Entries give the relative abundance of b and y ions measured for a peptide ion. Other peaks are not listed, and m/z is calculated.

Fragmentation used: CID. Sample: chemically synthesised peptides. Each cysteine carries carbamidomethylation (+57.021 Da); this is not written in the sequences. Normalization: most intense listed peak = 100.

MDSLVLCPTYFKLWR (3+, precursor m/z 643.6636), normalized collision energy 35
247.07 5 b2
301.69 2 y4 2+
334.11 5 b3
361.20 1 y2
375.23 1 y5 2+
447.19 6 b4
456.76 3 y6 2+
474.28 2 y3
507.28 2 y7 2+
546.26 14 b5
555.81 37 y8 2+
602.38 3 y4
635.82 41 y9 2+
659.34 4 b6
692.37 100 y10 2+
728.35 1 b12 2+
741.90 83 y11 2+
749.45 3 y5
784.90 2 b13 2+
798.44 18 y12 2+
819.37 3 b7
841.96 61 y13 2+
877.94 2 b14 2+
899.47 28 y14 2+
912.51 1 y6
916.43 2 b8
1110.61 2 y8

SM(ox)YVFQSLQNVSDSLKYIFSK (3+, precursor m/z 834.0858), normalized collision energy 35
381.21 1 y3
398.14 11 b3
493.29 1 y8 2+
497.21 9 b4
594.32 2 y10 2+
644.27 5 b5
657.36 3 y5
700.87 5 y12 2+
764.90 6 y13 2+
772.33 4 b6
785.46 2 y6
821.45 7 y14 2+
859.37 1 b7
864.96 26 y15 2+
928.99 25 y16 2+
972.45 2 b8
985.57 4 y8
1002.53 100 y17 2+
1003.98 24 b17 2+
1052.06 41 y18 2+
1100.60 2 y9
1134.06 93 b19 2+
1177.57 1 b20 2+
1187.63 2 y10

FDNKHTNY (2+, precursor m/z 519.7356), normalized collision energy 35
182.08 14 y1
263.10 14 b2
296.12 11 y2
372.18 9 b6 2+
377.15 3 b3
388.69 69 y6 2+
397.17 17 y3
429.20 100 b7 2+
446.20 14 y7 2+
505.24 11 b4
534.23 9 y4
642.30 6 b5
662.33 6 y5
743.35 17 b6
776.37 23 y6
857.39 9 b7
891.40 6 y7

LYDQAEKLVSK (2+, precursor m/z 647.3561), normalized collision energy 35
234.14 31 y2
277.15 16 b2
333.21 21 y3
387.74 2 y7 2+
392.18 18 b3
424.71 3 b7 2+
446.30 25 y4
451.77 15 y8 2+
481.25 2 b8 2+
509.28 100 y9 2+
520.24 7 b4
530.79 1 b9 2+
574.39 50 y5
591.28 80 b5
703.43 34 y6
720.32 17 b6
774.47 42 y7
848.41 8 b7
902.53 28 y8
961.50 25 b8
1017.56 70 y9
1060.57 65 b9
1147.60 16 b10
1180.62 2 y10

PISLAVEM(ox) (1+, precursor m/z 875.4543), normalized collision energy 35
295.10 6 y2
298.18 9 b3
394.16 8 y3
411.26 11 b4
465.20 18 y4
482.30 79 b5
578.29 14 y5
581.37 100 b6
665.32 24 y6
710.41 74 b7
778.40 1 y7